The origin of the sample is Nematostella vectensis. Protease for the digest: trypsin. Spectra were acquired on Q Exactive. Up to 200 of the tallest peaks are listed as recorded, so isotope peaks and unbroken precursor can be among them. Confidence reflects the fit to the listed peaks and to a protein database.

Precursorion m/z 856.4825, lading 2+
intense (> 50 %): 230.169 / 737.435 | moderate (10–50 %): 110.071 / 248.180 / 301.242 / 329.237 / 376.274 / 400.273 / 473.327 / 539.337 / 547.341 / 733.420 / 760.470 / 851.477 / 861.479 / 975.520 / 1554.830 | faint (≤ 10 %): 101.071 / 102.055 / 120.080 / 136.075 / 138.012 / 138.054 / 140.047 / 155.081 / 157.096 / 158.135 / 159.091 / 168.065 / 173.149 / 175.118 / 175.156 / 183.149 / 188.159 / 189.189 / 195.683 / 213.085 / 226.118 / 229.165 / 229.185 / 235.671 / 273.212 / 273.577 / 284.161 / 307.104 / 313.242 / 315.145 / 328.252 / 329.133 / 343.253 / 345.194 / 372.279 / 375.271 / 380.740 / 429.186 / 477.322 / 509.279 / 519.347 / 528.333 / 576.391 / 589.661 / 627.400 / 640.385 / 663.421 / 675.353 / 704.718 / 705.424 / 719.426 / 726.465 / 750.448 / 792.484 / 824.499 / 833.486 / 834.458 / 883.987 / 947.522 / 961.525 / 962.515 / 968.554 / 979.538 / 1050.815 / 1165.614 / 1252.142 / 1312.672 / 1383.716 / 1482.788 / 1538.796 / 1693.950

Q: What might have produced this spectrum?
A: [+229.1629]-VAFWQNPTYK[+229.1629], probability 0.99

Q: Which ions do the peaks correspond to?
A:
101.07 imm(Q)
120.08 imm(F)
136.08 imm(Y)
159.09 imm(W)
230.17 tag ion
301.24 a1
315.15 internal WQ
329.24 b1
372.28 a2
376.27 y1
400.27 b2
429.19 internal WQN
519.35 a3
539.34 y2
547.34 b3
640.39 y3
705.42 a4
719.43 y4-H2O
733.42 b4
737.44 y4
833.49 a5
834.46 y5-NH3
851.48 y5
861.48 b5
947.52 a6
961.53 y6-H2O
962.52 y6-NH3
975.52 b6
979.54 y6
1165.61 y7
1312.67 y8
1383.72 y9

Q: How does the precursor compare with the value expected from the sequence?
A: A theoretical m/z of 856.4822 puts the error at +0.3 ppm.

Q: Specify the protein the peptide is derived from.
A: Folate receptor-like domain-containing protein (NEMVEDRAFT_v1g37122, A7RN66), residues 79 to 88.

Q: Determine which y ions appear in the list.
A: y1, y2, y3, y4, y5, y6, y7, y8 and y9.